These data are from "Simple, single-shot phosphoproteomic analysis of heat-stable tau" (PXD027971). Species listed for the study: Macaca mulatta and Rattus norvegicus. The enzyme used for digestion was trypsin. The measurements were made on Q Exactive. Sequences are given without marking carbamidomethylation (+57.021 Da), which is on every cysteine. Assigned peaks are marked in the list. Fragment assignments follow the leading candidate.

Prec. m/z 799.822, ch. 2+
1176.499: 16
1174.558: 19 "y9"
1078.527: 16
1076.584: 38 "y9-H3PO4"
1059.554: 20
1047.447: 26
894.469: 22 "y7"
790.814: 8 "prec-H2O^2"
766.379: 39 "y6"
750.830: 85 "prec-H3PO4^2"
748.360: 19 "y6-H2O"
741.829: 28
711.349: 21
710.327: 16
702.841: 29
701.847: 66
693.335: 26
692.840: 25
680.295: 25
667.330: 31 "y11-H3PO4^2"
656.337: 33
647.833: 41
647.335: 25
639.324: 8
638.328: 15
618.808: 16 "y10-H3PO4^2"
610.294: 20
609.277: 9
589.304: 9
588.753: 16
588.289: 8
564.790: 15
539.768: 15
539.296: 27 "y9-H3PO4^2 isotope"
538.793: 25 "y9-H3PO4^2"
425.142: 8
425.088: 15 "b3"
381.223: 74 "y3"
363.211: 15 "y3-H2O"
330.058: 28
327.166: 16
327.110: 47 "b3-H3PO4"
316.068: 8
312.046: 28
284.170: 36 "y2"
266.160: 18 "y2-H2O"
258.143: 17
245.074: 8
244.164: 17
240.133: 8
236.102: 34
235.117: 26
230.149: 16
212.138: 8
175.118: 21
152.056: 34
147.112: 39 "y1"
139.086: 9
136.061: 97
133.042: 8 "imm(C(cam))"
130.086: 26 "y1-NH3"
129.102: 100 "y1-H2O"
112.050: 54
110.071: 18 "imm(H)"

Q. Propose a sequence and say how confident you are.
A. S(+79.97)PCS(+79.97)LKEQQPHK [very strong]

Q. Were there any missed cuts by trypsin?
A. Uncut after K6; total 1.

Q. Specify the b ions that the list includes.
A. b3.

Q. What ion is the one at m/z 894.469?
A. What appears at m/z 894.469 is y7, namely the last 7 residues (KEQQPHK), charge 1+.